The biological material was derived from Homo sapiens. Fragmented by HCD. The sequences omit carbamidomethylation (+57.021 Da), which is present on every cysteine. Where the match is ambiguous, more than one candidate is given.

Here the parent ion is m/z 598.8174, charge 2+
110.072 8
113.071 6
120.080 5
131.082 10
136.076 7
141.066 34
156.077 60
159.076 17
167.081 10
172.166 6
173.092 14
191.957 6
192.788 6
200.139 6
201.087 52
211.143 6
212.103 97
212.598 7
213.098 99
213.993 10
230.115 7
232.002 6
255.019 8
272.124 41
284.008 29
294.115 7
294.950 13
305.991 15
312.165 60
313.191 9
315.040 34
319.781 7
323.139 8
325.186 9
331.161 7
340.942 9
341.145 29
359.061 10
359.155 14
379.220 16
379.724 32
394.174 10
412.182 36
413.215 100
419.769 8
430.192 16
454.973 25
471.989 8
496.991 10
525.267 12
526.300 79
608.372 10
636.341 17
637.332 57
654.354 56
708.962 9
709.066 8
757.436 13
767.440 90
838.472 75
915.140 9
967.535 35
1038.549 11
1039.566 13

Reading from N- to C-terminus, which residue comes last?
H (histidine).

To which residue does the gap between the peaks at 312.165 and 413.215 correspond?
The step is 101.050; threonine (T) has residue mass 101.048 and matches it.

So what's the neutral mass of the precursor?
First m/z − 1.00728, then × 2: 1195.620 Da.

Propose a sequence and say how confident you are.
* GTAEALQITVGH [99%]

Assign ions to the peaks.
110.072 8 H immonium
113.071 6 n/a
120.080 5 n/a
131.082 10 a2+
136.076 7 n/a
141.066 34 b2-H2O+
156.077 60 y1+
159.076 17 b2+
167.081 10 n/a
172.166 6 n/a
173.092 14 internal TA
191.957 6 n/a
192.788 6 n/a
200.139 6 n/a
201.087 52 internal AE
211.143 6 n/a
212.103 97 b3-H2O+
212.598 7 n/a
213.098 99 y2+
213.993 10 n/a
230.115 7 b3+
232.002 6 n/a
255.019 8 n/a
272.124 41 internal AEA
284.008 29 n/a
294.115 7 n/a
294.950 13 n/a
305.991 15 n/a
312.165 60 y3+
313.191 9 n/a
315.040 34 n/a
319.781 7 n/a
323.139 8 n/a
325.186 9 n/a
331.161 7 a4+
340.942 9 n/a
341.145 29 b4-H2O+
359.061 10 n/a
359.155 14 b4+
379.220 16 n/a
379.724 32 n/a
394.174 10 n/a
412.182 36 b5-H2O+
413.215 100 y4+
419.769 8 n/a
430.192 16 b5+
454.973 25 n/a
471.989 8 n/a
496.991 10 n/a
525.267 12 b6-H2O+
526.300 79 y5+
608.372 10 n/a
636.341 17 y6-H2O+
637.332 57 y6-NH3+
654.354 56 y6+
708.962 9 n/a
709.066 8 n/a
757.436 13 n/a
767.440 90 y7+
838.472 75 y8+
915.140 9 n/a
967.535 35 y9+
1038.549 11 y10+
1039.566 13 n/a

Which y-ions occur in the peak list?
y1, y2, y3, y4, y5, y6, y7, y8, y9 and y10.